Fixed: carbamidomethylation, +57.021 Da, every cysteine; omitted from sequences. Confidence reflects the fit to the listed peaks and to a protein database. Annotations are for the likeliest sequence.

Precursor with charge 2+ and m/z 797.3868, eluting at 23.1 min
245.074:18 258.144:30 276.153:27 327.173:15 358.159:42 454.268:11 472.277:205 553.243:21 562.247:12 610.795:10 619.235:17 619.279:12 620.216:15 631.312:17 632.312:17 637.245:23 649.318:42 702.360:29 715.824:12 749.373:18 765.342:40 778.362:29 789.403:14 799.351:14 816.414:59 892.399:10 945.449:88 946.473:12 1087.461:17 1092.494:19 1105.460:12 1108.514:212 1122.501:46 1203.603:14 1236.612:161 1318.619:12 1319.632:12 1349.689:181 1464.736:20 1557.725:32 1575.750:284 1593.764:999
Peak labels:
| m/z | ion |
|---|---|
| 276.153 | y2 +EK |
| 472.277 | y4 +PV |
| 702.360 | y6 +TE |
| 816.414 | y7 +N |
| 945.449 | y8 +E |
| 1108.514 | y9 +Y |
| 1236.612 | y10 +K |
| 1349.689 | y11 +I |
| 1464.736 | y12 +D |
| 245.074 | b2 +ED |
| 358.159 | b3 +I |
| 649.318 | b5 +KY |
| 778.362 | b6 +E |
| 892.399 | b7 +N |
| 1122.501 | b9 +TE |
| 1318.619 | b11 +PV |
| 258.144 | y2-18 |
| 454.268 | y4-18 |
| 631.312 | b5-18 |
| 1105.460 | b9-17 |
| 553.243 | b9-17(2+) |
| 715.824 | b12-17(2+) |
| 1593.764 | prec |
| 1319.632 | b11 M+1 |
Peptide call: EDIKYENTEPVEK
Probability: 0.99
PTMs: none
Calculated monoisotopic mass: 1592.7570 Da
Error: +1.3 ppm
Share of listed intensity explained: 80%
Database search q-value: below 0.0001
Neutral mass: 1592.759 Da

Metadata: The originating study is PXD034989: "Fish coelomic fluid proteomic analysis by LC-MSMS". Digestion enzyme: trypsin. Instrument | timsTOF Pro.